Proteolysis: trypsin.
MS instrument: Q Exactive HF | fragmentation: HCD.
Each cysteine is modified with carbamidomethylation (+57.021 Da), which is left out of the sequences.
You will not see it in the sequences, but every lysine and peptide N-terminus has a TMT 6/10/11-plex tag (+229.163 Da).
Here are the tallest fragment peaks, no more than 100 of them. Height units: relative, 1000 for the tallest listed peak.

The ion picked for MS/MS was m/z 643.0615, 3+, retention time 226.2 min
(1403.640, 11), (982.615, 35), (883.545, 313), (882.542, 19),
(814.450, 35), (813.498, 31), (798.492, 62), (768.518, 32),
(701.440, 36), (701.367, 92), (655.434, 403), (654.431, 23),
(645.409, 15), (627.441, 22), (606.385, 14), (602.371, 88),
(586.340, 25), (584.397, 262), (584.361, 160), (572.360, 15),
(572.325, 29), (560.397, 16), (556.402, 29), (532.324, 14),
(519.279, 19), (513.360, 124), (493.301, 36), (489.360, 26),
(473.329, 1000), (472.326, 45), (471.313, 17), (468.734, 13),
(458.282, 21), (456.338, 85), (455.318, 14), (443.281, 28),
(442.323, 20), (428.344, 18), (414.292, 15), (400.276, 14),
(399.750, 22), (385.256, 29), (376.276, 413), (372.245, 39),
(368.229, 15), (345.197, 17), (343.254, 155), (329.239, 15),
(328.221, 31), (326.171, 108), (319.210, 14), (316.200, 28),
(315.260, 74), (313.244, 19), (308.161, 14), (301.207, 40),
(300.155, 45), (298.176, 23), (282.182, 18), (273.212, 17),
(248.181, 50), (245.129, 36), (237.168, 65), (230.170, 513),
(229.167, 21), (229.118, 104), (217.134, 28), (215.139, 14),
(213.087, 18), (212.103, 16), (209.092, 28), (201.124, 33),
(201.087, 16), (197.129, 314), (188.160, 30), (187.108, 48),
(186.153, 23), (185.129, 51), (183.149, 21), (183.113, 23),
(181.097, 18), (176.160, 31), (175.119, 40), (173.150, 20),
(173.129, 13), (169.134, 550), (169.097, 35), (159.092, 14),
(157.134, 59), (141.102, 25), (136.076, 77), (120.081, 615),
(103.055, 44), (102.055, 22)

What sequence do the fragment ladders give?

For precursor m/z 643.0615 and charge 3+: neutral mass 1926.163 Da.

y ladder (C-terminus first), start = water + proton (19.018):
y1 376.276: +357.258 = K(+229.16)
y2 473.329: +97.053 = P
y3 602.371: +129.042 = E
y4 701.440: +99.069 = V
y5 798.492: +97.052 = P
MH+ - last y ion: 1128.68 = an unassigned stretch

In the b series, reading runs from the N-terminus and begins at a proton (1.007):
b1 343.254: +342.247 = L/I with the terminal +229.16
b2 456.338: +113.084 = L/I
b3 513.360: +57.022 = G
b4 584.397: +71.037 = A
b5 655.434: +71.037 = A
b6 768.518: +113.084 = L/I
b7 883.545: +115.027 = D
b8 982.615: +99.070 = V

Across the two ladders, b 982.615 to the complement of y 798.492: 147.07 = F

So the match is LLGAAIDVFPVEPK, and its mass works out to 1926.160 Da. The masses do not tell L from I, so that choice is not read from the ladders.

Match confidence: 99%
Marked peaks: y1 = 376.276, y2 = 473.329, y2(2+) = 237.168, y3 = 602.371, y4 = 701.440, y5 = 798.492, y5(2+) = 399.750, b1 = 343.254, b2 = 456.338, b3 = 513.360, b4 = 584.397, b5 = 655.434, b6 = 768.518, b7 = 883.545, b8 = 982.615, y2-H2O = 455.318, y3-H2O = 584.361, a1 = 315.260, a2 = 428.344, a4 = 556.402, a5 = 627.441, int(AI-CO) = 157.134, int(PV-CO) = 169.134, int(AI) = 185.129, int(PV) = 197.129, int(ID-CO) = 201.124, int(FP-CO) = 217.134, int(ID) = 229.118, int(FP) = 245.129, int(AID) = 300.155, int(PVE-H2O) = 308.161, int(PVE) = 326.171, immonium E = 102.055, immonium F = 120.081, whole tag = 230.170